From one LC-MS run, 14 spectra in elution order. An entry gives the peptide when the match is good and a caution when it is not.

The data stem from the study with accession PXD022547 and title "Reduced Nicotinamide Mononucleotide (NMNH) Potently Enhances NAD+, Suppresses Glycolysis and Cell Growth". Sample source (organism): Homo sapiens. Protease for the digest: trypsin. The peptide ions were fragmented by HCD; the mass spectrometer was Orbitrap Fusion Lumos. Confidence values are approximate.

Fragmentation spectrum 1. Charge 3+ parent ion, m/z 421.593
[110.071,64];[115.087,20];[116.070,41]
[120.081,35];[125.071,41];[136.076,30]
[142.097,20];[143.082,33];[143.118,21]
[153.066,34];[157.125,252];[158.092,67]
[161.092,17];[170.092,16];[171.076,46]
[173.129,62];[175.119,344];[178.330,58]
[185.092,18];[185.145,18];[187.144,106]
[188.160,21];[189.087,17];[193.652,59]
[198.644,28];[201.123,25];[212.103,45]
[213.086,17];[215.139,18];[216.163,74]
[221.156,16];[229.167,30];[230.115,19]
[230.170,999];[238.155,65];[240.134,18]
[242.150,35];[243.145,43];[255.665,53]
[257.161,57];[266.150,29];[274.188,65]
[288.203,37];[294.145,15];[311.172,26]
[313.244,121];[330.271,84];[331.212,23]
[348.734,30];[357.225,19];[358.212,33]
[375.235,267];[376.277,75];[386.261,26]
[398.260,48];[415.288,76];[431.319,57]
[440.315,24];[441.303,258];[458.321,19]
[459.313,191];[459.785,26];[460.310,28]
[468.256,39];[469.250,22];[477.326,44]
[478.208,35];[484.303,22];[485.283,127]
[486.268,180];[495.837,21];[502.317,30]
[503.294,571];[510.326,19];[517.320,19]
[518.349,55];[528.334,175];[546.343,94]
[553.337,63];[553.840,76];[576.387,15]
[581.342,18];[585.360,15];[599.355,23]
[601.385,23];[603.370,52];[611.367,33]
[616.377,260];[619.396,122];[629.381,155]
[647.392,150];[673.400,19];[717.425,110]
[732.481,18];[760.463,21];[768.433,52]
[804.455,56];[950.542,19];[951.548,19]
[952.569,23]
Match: K[TMT6plex]TSTLQTVR - 0.95
Neutral mass: 1261.757 Da
Residues the ladder does not order: K1-T2
Interpreted peaks:
- 158.092: y1-NH3
- 161.092: int. TS-CO
- 171.076: int. TS-H2O
- 173.129: int. TV-CO
- 175.119: y1
- 187.144: int. TL-CO
- 189.087: int. TS
- 201.123: int. TV
- 212.103: int. QT-H2O
- 215.139: int. TL
- 221.156: b2-H2O^2
- 230.115: int. QT
- 230.170: whole tag
- 242.150: int. LQ
- 243.145: y4-H2O^2
- 257.161: y2-NH3
- 274.188: y2
- 330.271: a1
- 357.225: y3-H2O
- 358.212: y3-NH3
- 375.235: y3
- 431.319: a2
- 441.303: b2-H2O
- 459.313: b2
- 485.283: y4-H2O
- 486.268: y4-NH3
- 503.294: y4
- 518.349: a3
- 528.334: b3-H2O
- 546.343: b3
- 599.355: y5-NH3
- 616.377: y5
- 619.396: a4
- 629.381: b4-H2O
- 647.392: b4
- 717.425: y6
- 804.455: y7

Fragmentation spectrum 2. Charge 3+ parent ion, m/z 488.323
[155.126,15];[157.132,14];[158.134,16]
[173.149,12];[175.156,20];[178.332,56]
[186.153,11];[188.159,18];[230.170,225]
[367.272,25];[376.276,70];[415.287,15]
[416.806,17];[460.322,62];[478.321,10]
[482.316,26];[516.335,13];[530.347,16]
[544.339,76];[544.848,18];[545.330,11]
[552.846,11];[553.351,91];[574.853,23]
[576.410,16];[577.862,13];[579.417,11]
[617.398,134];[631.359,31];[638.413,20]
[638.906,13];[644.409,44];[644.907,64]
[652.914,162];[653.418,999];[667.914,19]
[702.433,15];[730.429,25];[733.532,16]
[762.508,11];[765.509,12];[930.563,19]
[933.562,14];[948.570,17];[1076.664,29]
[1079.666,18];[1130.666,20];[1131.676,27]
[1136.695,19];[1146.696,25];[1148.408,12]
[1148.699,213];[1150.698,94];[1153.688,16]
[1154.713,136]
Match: K[TMT6plex]GESVK[TMT6plex]K[TMT6plex] - 0.80 or [TMT6plex]-KGESVK[TMT6plex]K[TMT6plex] - 0.10
Neutral mass: 1461.947 Da
Interpreted peaks (top candidate):
- 230.170: whole tag
- 367.272: y2^2
- 376.276: y1
- 415.287: b2
- 416.806: y3^2
- 460.322: y4^2
- 482.316: precursor-H2O^3
- 516.335: a3
- 544.339: b3
- 544.848: y6-NH3^2
- 553.351: y6^2
- 631.359: b4
- 702.433: a5
- 730.429: b5
- 733.532: y2

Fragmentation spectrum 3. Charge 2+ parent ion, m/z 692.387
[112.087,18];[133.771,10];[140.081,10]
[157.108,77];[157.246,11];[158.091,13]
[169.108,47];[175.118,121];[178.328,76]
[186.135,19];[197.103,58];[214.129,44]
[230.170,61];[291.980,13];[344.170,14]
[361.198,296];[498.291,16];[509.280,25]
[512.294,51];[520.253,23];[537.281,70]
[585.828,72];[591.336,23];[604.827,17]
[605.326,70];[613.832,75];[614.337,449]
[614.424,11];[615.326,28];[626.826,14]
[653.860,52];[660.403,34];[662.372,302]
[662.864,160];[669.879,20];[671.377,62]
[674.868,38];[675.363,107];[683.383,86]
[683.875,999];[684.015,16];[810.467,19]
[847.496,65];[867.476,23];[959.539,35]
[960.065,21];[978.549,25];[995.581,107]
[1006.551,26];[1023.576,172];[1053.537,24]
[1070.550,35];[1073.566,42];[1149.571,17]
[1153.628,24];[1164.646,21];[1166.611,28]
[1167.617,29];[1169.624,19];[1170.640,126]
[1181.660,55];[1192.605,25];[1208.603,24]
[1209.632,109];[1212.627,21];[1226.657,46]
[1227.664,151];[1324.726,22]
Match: RGPPEK[TMT6plex]EWR - 0.95
Neutral mass: 1382.759 Da
Residues the ladder does not order: P3-E5, K6-E7
Interpreted peaks:
- 112.087: immonium R-NH3
- 157.108: y1-H2O
- 158.091: y1-NH3
- 175.118: y1
- 186.135: a2
- 197.103: b2-NH3
- 214.129: b2
- 230.170: whole tag
- 344.170: y2-NH3
- 361.198: y2
- 509.280: a5
- 512.294: b7^2
- 520.253: b5-NH3
- 537.281: b5
- 585.828: y7^2
- 605.326: b8^2
- 614.337: y8^2
- 683.383: precursor-H2O^2
- 683.875: precursor-NH3^2
- 847.496: y4
- 995.581: a7
- 1006.551: b7-NH3
- 1023.576: b7
- 1153.628: y7-NH3
- 1170.640: y7
- 1227.664: y8

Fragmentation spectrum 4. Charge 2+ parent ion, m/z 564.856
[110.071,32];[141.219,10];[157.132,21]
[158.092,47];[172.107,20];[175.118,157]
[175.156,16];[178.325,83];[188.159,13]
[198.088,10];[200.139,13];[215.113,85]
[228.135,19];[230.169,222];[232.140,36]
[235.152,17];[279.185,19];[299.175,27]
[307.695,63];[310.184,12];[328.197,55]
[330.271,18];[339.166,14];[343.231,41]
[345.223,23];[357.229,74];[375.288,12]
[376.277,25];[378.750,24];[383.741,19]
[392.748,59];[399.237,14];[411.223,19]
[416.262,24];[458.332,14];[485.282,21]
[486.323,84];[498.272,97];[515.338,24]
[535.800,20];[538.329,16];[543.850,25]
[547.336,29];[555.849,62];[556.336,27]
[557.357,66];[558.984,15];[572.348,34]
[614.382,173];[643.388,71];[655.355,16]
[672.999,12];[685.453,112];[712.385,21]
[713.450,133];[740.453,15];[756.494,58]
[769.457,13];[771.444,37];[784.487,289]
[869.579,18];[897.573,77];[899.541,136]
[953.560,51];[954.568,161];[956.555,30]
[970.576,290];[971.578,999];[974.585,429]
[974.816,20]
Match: [TMT6plex]-KQAGVAIGR - 0.50 or K[TMT6plex]QAGVAIGR - 0.45
Neutral mass: 1127.697 Da
Interpreted peaks (top candidate):
- 158.092: y1-NH3
- 175.118: y1
- 215.113: y2-NH3
- 228.135: int. AGV
- 230.169: whole tag
- 232.140: y2
- 307.695: b4^2
- 328.197: y3-NH3
- 330.271: a1
- 345.223: y3
- 357.229: b5^2
- 383.741: b6-H2O^2
- 392.748: b6^2
- 399.237: y4-NH3
- 416.262: y4
- 458.332: a2
- 486.323: b2
- 555.849: precursor-H2O^2
- 557.357: b3
- 572.348: y6
- 614.382: b4
- 643.388: y7
- 685.453: a5
- 713.450: b5
- 756.494: a6
- 771.444: y8
- 784.487: b6
- 869.579: a7
- 897.573: b7

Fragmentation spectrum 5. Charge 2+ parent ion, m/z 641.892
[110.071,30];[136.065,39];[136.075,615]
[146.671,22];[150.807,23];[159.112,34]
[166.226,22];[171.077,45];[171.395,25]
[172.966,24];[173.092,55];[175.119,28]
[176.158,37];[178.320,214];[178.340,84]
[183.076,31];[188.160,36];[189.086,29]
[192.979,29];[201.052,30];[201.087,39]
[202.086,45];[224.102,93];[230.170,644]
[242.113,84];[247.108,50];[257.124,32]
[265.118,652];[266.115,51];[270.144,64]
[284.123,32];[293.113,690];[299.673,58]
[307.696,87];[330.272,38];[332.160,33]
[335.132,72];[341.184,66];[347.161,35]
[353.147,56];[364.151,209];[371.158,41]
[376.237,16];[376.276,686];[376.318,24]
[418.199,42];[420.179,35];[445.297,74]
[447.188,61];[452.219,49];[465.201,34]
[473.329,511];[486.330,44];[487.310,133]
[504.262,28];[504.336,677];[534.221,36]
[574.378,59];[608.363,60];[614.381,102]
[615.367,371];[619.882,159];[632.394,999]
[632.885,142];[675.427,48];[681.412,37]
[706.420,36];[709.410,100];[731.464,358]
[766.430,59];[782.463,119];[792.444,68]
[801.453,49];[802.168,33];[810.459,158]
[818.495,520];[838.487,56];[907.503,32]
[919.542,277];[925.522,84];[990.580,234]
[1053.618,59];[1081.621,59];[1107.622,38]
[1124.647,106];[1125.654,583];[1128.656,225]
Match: K[TMT6plex]SYTTPK[TMT6plex] - 0.65 or [TMT6plex]-KSYTTPK[TMT6plex] - 0.10 or other - 0.25
Neutral mass: 1281.769 Da
Interpreted peaks (top candidate):
- 136.075: immonium Y
- 230.170: whole tag
- 330.272: a1
- 376.276: y1
- 445.297: b2
- 473.329: y2
- 574.378: y3
- 608.363: b3
- 632.885: precursor-H2O^2
- 675.427: y4
- 681.412: a4
- 709.410: b4
- 782.463: a5
- 792.444: b5-H2O
- 810.459: b5
- 838.487: y5
- 907.503: b6
- 925.522: y6

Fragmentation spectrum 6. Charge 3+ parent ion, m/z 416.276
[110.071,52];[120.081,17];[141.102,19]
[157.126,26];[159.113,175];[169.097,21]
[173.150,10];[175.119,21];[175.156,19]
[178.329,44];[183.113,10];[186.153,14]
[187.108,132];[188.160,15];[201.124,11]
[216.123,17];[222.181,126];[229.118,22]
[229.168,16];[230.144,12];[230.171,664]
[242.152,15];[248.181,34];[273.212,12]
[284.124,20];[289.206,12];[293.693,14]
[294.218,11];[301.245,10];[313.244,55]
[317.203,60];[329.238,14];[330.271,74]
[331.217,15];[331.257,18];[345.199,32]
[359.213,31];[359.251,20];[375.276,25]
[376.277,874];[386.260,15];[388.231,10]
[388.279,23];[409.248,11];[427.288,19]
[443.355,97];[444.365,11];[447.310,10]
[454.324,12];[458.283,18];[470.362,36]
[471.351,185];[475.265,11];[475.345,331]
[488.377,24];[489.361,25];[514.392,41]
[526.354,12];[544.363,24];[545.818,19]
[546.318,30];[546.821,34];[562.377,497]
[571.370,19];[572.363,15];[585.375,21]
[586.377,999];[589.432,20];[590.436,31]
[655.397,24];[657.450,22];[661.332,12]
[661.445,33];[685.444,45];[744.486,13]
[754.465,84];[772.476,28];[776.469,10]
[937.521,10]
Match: K[TMT6plex]LDVSVK[TMT6plex] - 0.75 or [TMT6plex]-KLDVSVK[TMT6plex] - 0.10 or other - 0.15
Neutral mass: 1245.806 Da
Interpreted peaks (top candidate):
- 159.113: int. VS-CO
- 169.097: int. VS-H2O
- 187.108: int. VS
- 201.124: int. LD-CO
- 229.118: int. LD
- 230.171: whole tag
- 293.693: b3^2
- 330.271: a1
- 359.251: y1-NH3
- 376.277: y1
- 443.355: a2
- 454.324: b2-NH3
- 471.351: b2
- 475.345: y2
- 544.363: y3-H2O
- 562.377: y3
- 586.377: b3
- 657.450: a4
- 661.445: y4
- 685.444: b4
- 744.486: a5
- 754.465: b5-H2O
- 772.476: b5
- 776.469: y5

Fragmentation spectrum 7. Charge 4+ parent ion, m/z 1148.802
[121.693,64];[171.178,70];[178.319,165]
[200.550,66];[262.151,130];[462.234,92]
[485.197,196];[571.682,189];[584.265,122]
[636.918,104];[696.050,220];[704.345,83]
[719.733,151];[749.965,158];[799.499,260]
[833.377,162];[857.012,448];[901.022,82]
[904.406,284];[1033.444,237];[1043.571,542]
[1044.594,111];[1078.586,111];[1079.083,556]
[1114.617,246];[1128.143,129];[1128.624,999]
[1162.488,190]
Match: [TMT6plex]-K[TMT6plex]AK[TMT6plex]QEPEVN[Deamidated]GGSGDAVPSGNEVSENMEEEAENQAESR isolated at M+1 - 0.90
Neutral mass: 4591.179 Da (M+1 peak)
Residues the ladder does not order: K1-E5, P6-E7, G10-D14, P17-E27, N32-Q33, A34-E35, S36-R37
Interpreted peaks:
- 262.151: y2
- 462.234: y4
- 485.197: int. PSGNE
- 571.682: b9^3
- 584.265: int. PSGNEV
- 636.918: b5^2
- 696.050: b14^3
- 704.345: y6
- 719.733: b15^3
- 749.965: b7^2
- 799.499: b8^2
- 833.377: y7
- 857.012: b9^2
- 904.406: y8
- 1033.444: y9
- 1043.571: b14^2
- 1079.083: b15^2
- 1128.624: b16^2
- 1162.488: y10

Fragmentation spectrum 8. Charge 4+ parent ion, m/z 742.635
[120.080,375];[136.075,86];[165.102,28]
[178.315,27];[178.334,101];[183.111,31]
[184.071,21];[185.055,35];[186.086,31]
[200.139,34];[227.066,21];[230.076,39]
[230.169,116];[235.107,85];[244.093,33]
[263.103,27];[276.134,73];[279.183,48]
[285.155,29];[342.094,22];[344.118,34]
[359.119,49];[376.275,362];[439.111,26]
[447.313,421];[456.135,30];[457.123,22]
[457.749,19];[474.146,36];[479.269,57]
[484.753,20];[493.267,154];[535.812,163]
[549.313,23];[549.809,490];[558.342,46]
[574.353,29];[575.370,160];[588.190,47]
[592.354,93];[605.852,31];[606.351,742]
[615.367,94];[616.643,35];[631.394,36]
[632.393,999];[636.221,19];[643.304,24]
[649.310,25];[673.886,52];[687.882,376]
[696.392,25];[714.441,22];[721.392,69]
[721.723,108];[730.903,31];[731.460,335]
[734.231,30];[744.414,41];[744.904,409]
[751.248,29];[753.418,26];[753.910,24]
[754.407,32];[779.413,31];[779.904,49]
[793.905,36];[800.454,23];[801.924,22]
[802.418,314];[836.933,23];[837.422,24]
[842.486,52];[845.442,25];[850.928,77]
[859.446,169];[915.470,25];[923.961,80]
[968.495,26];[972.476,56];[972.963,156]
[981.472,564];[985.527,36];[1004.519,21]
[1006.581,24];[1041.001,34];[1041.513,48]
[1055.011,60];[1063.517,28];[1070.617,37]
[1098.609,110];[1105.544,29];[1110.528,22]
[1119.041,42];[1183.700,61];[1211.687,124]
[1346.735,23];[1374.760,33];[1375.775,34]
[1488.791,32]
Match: [TMT6plex]-TSRPENAIIYNN[Deamidated]NEDFQVGQAK[TMT6plex] - 0.70 or [TMT6plex]-TSRPENAIIYNNN[Deamidated]EDFQVGQAK[TMT6plex] - 0.30
Neutral mass: 2966.511 Da
Interpreted peaks (top candidate):
- 120.080: immonium F
- 136.075: immonium Y
- 186.086: int. NA
- 230.076: int. NN[Deamidated]
- 230.169: whole tag
- 235.107: int. DF-CO
- 244.093: int. EN
- 263.103: int. DF
- 276.134: int. FQ
- 285.155: int. QVG
- 344.118: int. NN[Deamidated]N
- 359.119: int. N[Deamidated]NE
- 376.275: y1
- 447.313: y2
- 457.749: b6^2
- 474.146: int. N[Deamidated]NED
- 484.753: b7-NH3^2
- 493.267: b7^2
- 549.809: b8^2
- 558.342: y3-NH3
- 574.353: b3
- 575.370: y3
- 606.351: b9^2
- 615.367: y4-NH3
- 632.393: y4
- 687.882: b10^2
- 714.441: y5-NH3
- 731.460: y5
- 744.904: b11^2
- 793.905: b12-NH3^2
- 800.454: b5
- 802.418: b12^2
- 842.486: y6-NH3
- 850.928: b13-NH3^2
- 859.446: b13^2
- 923.961: b14^2
- 968.495: b7-NH3
- 972.476: b15-H2O^2
- 972.963: b15-NH3^2
- 981.472: b15^2
- 985.527: b7
- 1006.581: y7
- 1055.011: b16^2
- 1070.617: a8
- 1098.609: b8
- 1110.528: b17-NH3^2
- 1119.041: b17^2
- 1183.700: a9
- 1211.687: b9
- 1374.760: b10
- 1375.775: b10 13C
- 1488.791: b11

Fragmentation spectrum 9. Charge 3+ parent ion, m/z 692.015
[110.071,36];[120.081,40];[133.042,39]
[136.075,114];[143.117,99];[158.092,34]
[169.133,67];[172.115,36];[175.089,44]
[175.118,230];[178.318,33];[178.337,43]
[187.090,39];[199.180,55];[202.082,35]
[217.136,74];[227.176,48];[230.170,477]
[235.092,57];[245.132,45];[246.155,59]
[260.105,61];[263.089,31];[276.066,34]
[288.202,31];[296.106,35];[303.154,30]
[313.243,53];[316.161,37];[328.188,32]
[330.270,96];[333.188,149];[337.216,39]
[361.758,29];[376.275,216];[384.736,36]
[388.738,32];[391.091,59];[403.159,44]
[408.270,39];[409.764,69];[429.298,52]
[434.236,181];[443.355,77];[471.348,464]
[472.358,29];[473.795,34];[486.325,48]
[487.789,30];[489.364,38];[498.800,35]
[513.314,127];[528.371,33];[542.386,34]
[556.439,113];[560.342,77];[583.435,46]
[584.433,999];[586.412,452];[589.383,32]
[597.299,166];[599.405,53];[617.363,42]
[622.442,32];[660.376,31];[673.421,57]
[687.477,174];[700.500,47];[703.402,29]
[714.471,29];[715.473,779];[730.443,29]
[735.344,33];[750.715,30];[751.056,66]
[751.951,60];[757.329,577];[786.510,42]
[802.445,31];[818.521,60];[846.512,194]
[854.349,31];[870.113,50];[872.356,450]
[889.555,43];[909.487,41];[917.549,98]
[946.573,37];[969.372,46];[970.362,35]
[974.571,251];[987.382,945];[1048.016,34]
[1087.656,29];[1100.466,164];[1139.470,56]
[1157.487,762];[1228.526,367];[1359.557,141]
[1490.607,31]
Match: K[TMT6plex]LLMMAGIDDC[Carbamidomethyl]YTSAR - 0.99
Neutral mass: 2073.023 Da
Residues the ladder does not order: K1-L2
Interpreted peaks:
- 133.042: immonium C(cam)
- 136.075: immonium Y
- 158.092: y1-NH3
- 175.118: y1
- 217.136: int. LM-CO
- 227.176: b2-H2O^2
- 230.170: whole tag
- 235.092: int. MM-CO
- 245.132: int. LM
- 246.155: y2
- 260.105: int. MAG
- 263.089: int. MM
- 276.066: int. DC[Carbamidomethyl]
- 316.161: y3-NH3
- 330.270: a1
- 333.188: y3
- 391.091: int. DDC[Carbamidomethyl]
- 434.236: y4
- 443.355: a2
- 471.348: b2
- 487.789: b7^2
- 556.439: a3
- 584.433: b3
- 597.299: y5
- 687.477: a4
- 715.473: b4
- 757.329: y6
- 818.521: a5
- 846.512: b5
- 854.349: y7-H2O
- 872.356: y7
- 889.555: a6
- 917.549: b6
- 946.573: a7
- 969.372: y8-H2O
- 970.362: y8-NH3
- 974.571: b7
- 987.382: y8
- 1087.656: b8
- 1100.466: y9
- 1139.470: y10-H2O
- 1157.487: y10
- 1228.526: y11
- 1359.557: y12
- 1490.607: y13

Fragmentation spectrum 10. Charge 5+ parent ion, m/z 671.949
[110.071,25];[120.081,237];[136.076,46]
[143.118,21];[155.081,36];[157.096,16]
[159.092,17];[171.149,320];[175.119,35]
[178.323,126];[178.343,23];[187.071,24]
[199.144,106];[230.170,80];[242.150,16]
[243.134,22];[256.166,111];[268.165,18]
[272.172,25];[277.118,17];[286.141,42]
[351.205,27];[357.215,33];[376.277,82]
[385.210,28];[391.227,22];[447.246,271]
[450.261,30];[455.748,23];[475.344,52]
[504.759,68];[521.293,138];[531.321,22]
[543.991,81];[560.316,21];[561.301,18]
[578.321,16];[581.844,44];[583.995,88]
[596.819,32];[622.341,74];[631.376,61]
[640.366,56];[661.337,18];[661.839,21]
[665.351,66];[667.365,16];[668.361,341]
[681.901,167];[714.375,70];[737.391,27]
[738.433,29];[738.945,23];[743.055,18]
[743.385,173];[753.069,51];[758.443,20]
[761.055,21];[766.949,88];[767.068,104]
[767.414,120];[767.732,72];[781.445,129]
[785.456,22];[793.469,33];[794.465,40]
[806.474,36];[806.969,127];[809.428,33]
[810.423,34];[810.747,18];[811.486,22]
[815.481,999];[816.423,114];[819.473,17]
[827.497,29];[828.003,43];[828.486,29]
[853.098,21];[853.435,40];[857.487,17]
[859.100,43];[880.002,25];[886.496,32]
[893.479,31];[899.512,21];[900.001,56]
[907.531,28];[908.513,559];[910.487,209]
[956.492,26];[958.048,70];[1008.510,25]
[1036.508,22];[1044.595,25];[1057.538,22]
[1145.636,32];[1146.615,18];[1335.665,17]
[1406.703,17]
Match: [TMT6plex]-GYAFIEFASFEDAK[TMT6plex]EALN[Deamidated]SC[Carbamidomethyl]NK[TMT6plex]R - 0.98
Neutral mass: 3354.709 Da
Residues the ladder does not order: G1-A3, S19-K22
Interpreted peaks:
- 120.081: immonium F
- 136.076: immonium Y
- 175.119: y1
- 230.170: whole tag
- 447.246: y5^2
- 504.759: y6^2
- 521.293: b3
- 560.316: y10^3
- 561.301: y7^2
- 583.995: y11^3
- 596.819: y8^2
- 622.341: y12^3
- 640.366: a4
- 661.337: y9^2
- 661.839: y9^2 13C
- 665.351: y13^3
- 668.361: b4
- 714.375: y14^3
- 743.385: y15^3
- 767.068: y16^3
- 781.445: b5
- 859.100: y18^3
- 893.479: y5
- 910.487: b6
- 1008.510: y6

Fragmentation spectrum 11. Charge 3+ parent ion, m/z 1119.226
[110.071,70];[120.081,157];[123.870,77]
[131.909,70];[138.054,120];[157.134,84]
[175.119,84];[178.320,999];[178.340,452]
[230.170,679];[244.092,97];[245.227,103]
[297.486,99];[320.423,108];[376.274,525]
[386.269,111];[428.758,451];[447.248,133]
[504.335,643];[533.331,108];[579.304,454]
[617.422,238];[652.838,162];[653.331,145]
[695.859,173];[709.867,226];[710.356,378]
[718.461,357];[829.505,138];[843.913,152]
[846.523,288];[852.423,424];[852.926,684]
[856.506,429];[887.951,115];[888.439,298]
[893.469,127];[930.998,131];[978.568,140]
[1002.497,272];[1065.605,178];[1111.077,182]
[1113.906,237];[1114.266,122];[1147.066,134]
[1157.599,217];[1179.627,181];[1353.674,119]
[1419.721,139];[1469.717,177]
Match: [TMT6plex]-RLLEDGEDFN[Deamidated]LGDALDSSNSMQTIQK[TMT6plex] - 0.65 or [TMT6plex]-RLLEDGEDFNLGDALDSSN[Deamidated]SMQTIQK[TMT6plex] - 0.25
Neutral mass: 3354.656 Da
Interpreted peaks (top candidate):
- 120.081: immonium F
- 230.170: whole tag
- 244.092: int. GDA
- 376.274: y1
- 386.269: b1
- 428.758: b5^2
- 504.335: y2
- 579.304: b8^2
- 617.422: y3
- 652.838: b9^2
- 710.356: b10^2
- 718.461: y4
- 829.505: y5-NH3
- 843.913: b13-H2O^2
- 846.523: y5
- 852.926: b13^2
- 856.506: b5
- 888.439: b14^2
- 1002.497: b16^2
- 1157.599: b8
- 1419.721: b10

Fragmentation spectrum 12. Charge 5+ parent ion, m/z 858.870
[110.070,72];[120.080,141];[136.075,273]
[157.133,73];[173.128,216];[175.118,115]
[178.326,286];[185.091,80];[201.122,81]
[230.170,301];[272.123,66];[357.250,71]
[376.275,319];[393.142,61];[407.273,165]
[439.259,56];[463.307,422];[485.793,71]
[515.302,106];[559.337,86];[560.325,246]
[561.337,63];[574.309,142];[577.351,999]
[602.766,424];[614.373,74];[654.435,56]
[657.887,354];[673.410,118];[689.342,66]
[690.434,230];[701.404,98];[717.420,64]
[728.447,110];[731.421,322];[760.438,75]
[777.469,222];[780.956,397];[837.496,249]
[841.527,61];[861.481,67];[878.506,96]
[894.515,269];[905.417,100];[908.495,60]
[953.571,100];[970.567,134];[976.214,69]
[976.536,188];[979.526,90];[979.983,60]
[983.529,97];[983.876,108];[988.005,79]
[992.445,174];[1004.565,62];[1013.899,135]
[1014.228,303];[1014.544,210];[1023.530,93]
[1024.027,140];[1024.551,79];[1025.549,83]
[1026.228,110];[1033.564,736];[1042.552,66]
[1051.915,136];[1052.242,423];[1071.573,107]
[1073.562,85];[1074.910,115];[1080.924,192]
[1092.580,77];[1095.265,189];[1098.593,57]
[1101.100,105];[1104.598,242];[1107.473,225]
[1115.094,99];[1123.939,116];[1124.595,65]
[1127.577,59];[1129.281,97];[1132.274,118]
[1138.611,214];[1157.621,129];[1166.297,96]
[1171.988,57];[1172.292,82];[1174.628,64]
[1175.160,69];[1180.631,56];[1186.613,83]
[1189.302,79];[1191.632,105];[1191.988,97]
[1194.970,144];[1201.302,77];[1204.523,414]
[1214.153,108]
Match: ALEK[TMT6plex]GIEILTDMSRPVELSDRETLLNSATTSLNSK[TMT6plex] - 0.90
Neutral mass: 4289.314 Da
Residues the ladder does not order: A1-G5, I8-L18, S19-D20, R21-L24
Interpreted peaks:
- 157.133: a2
- 230.170: whole tag
- 376.275: y1
- 439.259: int. PVEL
- 463.307: y2
- 485.793: b7^2
- 559.337: y3-H2O
- 560.325: y3-NH3
- 577.351: y3
- 673.410: y4-NH3
- 690.434: y4
- 728.447: b5
- 760.438: y5-NH3
- 777.469: y5
- 780.956: y13-H2O^2
- 841.527: b6
- 861.481: y6-NH3
- 878.506: y6
- 970.567: b7
- 976.214: b24^3
- 983.529: b16-NH3^2
- 1013.899: b25^3
- 1014.228: b25^3 13C
- 1024.551: y17-H2O^2
- 1033.564: y17^2
- 1051.915: b26^3
- 1052.242: b26^3 13C
- 1080.924: b27^3
- 1104.598: b28^3
- 1214.153: b20^2

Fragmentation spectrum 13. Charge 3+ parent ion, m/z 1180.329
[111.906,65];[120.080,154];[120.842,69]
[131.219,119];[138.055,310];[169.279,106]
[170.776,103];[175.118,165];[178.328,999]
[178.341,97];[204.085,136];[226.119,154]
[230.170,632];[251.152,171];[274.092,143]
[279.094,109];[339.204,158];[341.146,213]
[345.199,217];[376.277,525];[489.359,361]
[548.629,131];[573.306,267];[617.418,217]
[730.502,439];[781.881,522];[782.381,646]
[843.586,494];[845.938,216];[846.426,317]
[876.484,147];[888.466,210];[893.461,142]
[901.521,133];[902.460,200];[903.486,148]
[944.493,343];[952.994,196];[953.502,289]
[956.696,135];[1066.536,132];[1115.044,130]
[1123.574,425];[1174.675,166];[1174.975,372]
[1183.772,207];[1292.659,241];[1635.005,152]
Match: DLDELSRYPEDK[TMT6plex]ITPENLPQILLQLK[TMT6plex] - 0.90
Neutral mass: 3537.965 Da
Residues the ladder does not order: D1-T14, P15-I21
Interpreted peaks:
- 230.170: whole tag
- 339.204: int. LPQ
- 341.146: int. PEN
- 376.277: y1
- 489.359: y2
- 617.418: y3
- 730.502: y4
- 843.586: y5
- 893.461: b13-H2O^2
- 952.994: b14^2
- 953.502: b14^2 13C
- 1635.005: y12

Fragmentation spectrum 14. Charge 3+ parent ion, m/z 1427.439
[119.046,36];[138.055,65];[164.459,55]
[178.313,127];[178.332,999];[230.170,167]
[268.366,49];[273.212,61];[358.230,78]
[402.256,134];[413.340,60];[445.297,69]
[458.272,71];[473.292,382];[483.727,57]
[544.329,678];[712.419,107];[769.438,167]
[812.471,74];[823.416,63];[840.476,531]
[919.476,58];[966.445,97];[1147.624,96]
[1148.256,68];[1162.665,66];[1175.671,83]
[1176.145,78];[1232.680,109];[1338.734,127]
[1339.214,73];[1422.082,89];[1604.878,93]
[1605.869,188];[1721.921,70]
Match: [TMT6plex]-ATAAPAGAPPQPQDLEFTK[TMT6plex]LPN[Deamidated]GLVIASLENYSPVSR isolated at M+1 - 0.65 or [TMT6plex]-ATAAPAGAPPQPQ[Deamidated]DLEFTK[TMT6plex]LPNGLVIASLENYSPVSR isolated at M+1 - 0.10 or [TMT6plex]-ATAAPAGAPPQ[Deamidated]PQDLEFTK[TMT6plex]LPNGLVIASLENYSPVSR isolated at M+1 - 0.05 or other - 0.20
Neutral mass: 4279.295 Da (M+1 peak)
Interpreted peaks (top candidate):
- 230.170: whole tag
- 273.212: a1
- 402.256: b2
- 445.297: a3
- 458.272: y4
- 473.292: b3
- 544.329: b4
- 712.419: b6
- 769.438: b7
- 840.476: b8
- 1604.878: y15
- 1605.869: y15 13C